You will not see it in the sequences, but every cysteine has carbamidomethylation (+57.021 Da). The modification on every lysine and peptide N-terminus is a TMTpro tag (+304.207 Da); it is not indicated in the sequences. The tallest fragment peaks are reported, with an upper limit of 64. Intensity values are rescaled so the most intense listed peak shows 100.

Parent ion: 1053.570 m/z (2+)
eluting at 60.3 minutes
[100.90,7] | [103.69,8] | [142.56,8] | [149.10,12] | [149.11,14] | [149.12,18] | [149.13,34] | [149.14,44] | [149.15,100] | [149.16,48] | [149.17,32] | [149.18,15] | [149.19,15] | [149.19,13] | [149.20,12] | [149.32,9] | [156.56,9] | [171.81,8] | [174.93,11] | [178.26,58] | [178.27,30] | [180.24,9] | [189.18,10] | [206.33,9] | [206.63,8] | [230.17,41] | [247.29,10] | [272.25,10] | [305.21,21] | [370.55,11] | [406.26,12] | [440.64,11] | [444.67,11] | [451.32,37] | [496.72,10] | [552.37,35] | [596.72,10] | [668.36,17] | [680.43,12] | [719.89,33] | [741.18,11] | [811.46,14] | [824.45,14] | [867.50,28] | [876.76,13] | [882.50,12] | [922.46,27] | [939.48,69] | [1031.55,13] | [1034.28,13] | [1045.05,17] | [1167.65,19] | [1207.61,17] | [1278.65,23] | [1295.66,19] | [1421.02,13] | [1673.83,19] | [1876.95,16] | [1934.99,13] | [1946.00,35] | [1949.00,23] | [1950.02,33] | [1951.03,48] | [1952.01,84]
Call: TFDRDWVAMQTK - 99%
Modifications: only the fixed ones | Chemical formula: C82[13C]14H150N20[15N]4O26S | Theoretical neutral mass: 2105.1225 Da | Explained intensity: 28% | Backbone bonds with an ion: 9 of 11 | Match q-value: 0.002 | Protein's organism: Mus musculus | Precursor neutral mass: 2105.125 Da | Cleavage: one end was not made by the enzyme | Residues whose order the peaks leave open: F2-D3, W6-V7
Fragment ions: 939.48 is b5, 451.32 is y1, 552.37 is y2, 719.89 is y9^2+, 922.46 is b5-NH3, 1278.65 is b8-NH3, 305.21 is cleaved tag, 1295.66 is b8, 1167.65 is y7, 1207.61 is b7-NH3, 668.36 is b3, 1045.05 is parent-NH3^2+, 811.46 is y4, 824.45 is b4, 406.26 is b1, 680.43 is y3, 882.50 is y5

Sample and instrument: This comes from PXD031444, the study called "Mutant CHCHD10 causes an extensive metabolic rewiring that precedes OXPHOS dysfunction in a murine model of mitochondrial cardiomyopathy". The sample comes from Mus musculus. Sample details: material: heart. Digestion was done with trypsin. Mass spectrometer Orbitrap Fusion Lumos, fragmentation HCD.